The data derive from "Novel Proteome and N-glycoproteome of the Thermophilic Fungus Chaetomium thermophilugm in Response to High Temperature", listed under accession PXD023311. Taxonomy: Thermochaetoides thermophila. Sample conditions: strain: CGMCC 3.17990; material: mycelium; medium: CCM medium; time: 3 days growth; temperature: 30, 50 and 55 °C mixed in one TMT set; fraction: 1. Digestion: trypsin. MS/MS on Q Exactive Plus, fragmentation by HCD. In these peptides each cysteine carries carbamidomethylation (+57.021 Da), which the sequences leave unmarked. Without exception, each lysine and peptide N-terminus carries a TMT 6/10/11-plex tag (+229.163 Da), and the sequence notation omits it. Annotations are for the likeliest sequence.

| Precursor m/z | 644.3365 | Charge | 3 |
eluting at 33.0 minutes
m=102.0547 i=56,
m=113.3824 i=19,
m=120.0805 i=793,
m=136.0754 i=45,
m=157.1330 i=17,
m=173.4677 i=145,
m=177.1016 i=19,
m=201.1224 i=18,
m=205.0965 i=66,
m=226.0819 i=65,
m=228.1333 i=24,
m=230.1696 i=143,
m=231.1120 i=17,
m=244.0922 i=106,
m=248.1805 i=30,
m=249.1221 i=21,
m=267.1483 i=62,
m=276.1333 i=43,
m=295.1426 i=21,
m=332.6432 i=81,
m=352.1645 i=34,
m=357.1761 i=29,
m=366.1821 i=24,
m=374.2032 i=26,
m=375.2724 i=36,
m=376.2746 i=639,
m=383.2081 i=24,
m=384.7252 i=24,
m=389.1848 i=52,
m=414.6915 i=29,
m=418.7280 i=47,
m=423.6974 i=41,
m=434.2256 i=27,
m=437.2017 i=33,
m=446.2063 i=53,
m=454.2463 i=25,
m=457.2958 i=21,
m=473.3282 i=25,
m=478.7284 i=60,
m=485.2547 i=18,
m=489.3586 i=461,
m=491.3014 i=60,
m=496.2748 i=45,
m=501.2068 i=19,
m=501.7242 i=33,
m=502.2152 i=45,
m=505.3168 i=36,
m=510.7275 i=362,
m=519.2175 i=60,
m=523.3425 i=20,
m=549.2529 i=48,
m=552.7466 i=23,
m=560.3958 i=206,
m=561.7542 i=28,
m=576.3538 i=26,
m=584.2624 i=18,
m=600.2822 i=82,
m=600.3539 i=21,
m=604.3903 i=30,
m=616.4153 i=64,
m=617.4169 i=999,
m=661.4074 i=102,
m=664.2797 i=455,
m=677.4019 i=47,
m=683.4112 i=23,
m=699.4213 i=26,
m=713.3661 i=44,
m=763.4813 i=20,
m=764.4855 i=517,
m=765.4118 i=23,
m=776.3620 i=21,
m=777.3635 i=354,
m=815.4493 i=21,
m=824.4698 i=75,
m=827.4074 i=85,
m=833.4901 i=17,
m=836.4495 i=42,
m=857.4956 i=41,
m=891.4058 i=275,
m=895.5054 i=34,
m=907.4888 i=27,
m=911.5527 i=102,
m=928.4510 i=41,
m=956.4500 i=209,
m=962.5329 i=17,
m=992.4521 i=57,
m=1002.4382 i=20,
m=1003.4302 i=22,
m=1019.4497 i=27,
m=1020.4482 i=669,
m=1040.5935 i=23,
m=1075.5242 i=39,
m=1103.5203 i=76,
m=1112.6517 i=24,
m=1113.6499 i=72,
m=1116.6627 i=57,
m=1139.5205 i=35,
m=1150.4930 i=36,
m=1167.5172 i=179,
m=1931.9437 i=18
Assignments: y4 (617.4169) | imm F (120.0805) | b7 (1020.4482) | y1 (376.2746) | y5 (764.4855) | y2 (489.3586) | b4 (664.2797) | b5 (777.3635) | b6 (891.4058) | b7-CH4SO (956.4500) | y3 (560.3958) | b8 (1167.5172) | cleaved tag (230.1696) | internal NE (244.0922) | y6 (911.5527) | b6-CH4SO (827.4074) | b4-CH4SO (600.2822) | b8-CH4SO (1103.5203) | internal FG (205.0965) | internal NE-H2O (226.0819) | internal FF-CO (267.1483) | a7 (992.4521) | imm E (102.0547) | b3 (549.2529) | b5-CH4SO (713.3661) | internal FGA (276.1333) | b8-NH3 (1150.4930) | a8 (1139.5205) | internal FFG (352.1645) | internal LNE (357.1761) | b2 (434.2256) | internal LN (228.1333) | y7 (1040.5935) | b7-NH3 (1003.4302) | internal FF (295.1426) | b7-H2O (1002.4382) | internal FG-CO (177.1016) | b3-CH4SO (485.2547)
Potential peptides:
1. GM(ox)DDLNEFFGALK: almost certain, 99%
Mods: oxidation on M2
Formula: C81[13C]8H137N17[15N]2O26S
Backbone bonds with an ion: 11 of 12
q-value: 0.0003